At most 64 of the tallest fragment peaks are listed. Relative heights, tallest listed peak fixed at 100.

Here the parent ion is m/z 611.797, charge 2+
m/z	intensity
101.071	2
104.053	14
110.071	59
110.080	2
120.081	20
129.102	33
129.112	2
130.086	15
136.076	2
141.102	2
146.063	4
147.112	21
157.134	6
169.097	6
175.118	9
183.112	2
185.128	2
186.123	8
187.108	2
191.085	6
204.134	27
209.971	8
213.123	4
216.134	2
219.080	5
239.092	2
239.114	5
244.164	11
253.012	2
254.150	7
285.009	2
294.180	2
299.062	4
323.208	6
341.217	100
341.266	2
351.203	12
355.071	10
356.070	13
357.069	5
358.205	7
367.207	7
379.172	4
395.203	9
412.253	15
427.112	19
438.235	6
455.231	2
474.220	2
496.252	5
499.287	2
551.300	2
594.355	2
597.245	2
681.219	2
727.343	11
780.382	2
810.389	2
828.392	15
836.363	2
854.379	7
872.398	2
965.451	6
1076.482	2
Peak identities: 147.112 is y1; 204.134 is y2; 351.203 is y3; 438.235 is y4; 727.343 is y7; 828.392 is y8; 965.451 is y9; 395.203 is b4; 496.252 is b5; 872.398 is b9; 1076.482 is b11; 129.102 is y1-H2O; 130.086 is y1-NH3; 186.123 is y2-H2O; 187.108 is y2-NH3; 810.389 is y8-H2O; 474.220 is y9-H2O²⁺; 854.379 is b9-H2O; 367.207 is a4; 191.085 is int(MS-CO); 219.080 is int(MS); 239.114 is int(HT); 104.053 is immonium M; 110.071 is immonium H; 120.081 is immonium F
ID: SGIHTGTMSFGK
Confidence in the match: high, 99%
Also possible: nothing close
Theoretical neutral mass: 1221.5812 Da
Intensity explained: 52%
Backbone bonds with an ion: 7 of 11
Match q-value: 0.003

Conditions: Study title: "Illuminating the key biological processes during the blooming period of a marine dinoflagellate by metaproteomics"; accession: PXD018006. The sample material stems from Prorocentrum donghaiense. The sample: material: cells (field phytoplankton); setting: coastal sea, dinoflagellate bloom area; extract: tryptic peptides, high-pH reversed-phase fraction. Protease used: trypsin. Fragmentation was carried out by HCD, with Q Exactive HF as the instrument.